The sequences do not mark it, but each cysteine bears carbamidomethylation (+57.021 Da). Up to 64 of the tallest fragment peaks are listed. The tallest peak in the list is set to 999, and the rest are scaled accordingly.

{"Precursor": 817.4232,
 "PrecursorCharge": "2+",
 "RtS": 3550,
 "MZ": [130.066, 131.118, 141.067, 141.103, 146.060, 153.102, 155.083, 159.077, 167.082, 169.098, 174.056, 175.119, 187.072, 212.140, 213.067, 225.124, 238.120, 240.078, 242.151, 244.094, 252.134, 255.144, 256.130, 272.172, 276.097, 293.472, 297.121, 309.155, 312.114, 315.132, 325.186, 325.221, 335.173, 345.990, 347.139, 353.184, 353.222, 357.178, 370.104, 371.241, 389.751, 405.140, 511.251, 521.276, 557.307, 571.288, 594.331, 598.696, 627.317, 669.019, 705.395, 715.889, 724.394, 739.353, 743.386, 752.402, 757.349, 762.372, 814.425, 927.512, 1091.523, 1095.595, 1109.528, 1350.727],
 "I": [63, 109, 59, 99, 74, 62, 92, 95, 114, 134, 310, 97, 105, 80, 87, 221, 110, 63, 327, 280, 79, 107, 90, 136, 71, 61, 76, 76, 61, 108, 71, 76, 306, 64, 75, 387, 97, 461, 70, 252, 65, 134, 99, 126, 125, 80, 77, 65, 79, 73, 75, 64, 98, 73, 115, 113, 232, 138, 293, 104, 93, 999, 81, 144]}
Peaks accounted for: 175.119 = y1 | 272.172 = y2 | 371.241 = y3 | 557.307 = y5 | 743.386 = y6 | 814.425 = y7 | 927.512 = y8 | 1095.595 = y10 | 1350.727 = y13 | 724.394 = y14^2 | 187.072 = b2 | 255.144 = y2-NH3 | 159.077 = a2 | 256.130 = a3 | 252.134 = internal PPG | 353.184 = internal PPGT | 353.222 = internal PAIA | 521.276 = internal PPGTPA
Putative IDs:
* DAPPGTPAIAWGEVPR [99%]
Monoisotopic mass: 1632.8260 Da
Intensity explained: 39%
Cleavages seen: 10 of 15
Protein match: Interleukin-27 receptor subunit alpha (IL27RA, Q6UWB1)
Position in protein: 427-442
Taxon: Homo sapiens
Neutral mass: 1632.832 Da

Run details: The biological material was derived from Homo sapiens. Peptides were fragmented with HCD.